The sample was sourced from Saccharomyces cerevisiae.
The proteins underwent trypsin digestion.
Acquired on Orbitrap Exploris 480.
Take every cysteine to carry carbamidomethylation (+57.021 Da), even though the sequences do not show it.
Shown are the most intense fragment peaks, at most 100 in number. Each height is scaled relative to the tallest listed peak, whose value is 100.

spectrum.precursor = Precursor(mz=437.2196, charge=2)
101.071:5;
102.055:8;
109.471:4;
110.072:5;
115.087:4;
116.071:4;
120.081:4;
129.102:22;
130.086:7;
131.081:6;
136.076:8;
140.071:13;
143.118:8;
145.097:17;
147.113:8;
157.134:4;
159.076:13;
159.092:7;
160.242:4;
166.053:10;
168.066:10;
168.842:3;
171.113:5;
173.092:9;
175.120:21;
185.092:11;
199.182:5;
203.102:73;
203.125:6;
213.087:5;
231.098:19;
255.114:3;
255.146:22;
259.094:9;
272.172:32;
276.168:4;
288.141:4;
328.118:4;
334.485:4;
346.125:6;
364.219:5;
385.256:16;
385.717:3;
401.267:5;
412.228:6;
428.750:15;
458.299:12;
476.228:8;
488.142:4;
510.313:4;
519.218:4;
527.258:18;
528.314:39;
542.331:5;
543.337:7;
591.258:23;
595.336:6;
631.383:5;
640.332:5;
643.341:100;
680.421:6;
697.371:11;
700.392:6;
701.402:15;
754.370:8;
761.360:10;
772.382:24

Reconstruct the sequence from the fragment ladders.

With m/z 437.2196 and charge 2+, the precursor has a neutral mass of 872.425 Da.

y ladder, read from the C-terminal end, beginning with water plus a proton (19.018):
y1 175.120: +156.102 = R
y2 272.172: +97.052 = P
y3 385.256: +113.084 = L/I
y4 528.314: +143.058 = E(+14.02)
y5 643.341: +115.027 = D
y6 772.382: +129.041 = E
From the final y ion to the whole peptide (MH+): 101.05 = T

b series, reading in from the N-terminus, initial value a proton (1.007):
b2 231.098: +230.091 = a gap (could be E + T, or M + V, in either order)
b3 346.125: +115.027 = D

The matched sequence, TEDE[Methyl]LPR, has a theoretical mass of 872.424 Da. The steps do not tell L from I, so the letters chosen there are not shown by the ladders.

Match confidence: probable
Peak annotations: immonium E 102.055; y1 175.120; a2 203.102; b2-H2O 213.087; b2 231.098; y2-NH3 255.146; DE[Methyl] internal 259.094; y2 272.172; b3-H2O 328.118; b3 346.125; y3 385.256; y4 528.314; y5 643.341; y6-H2O 754.370; y6 772.382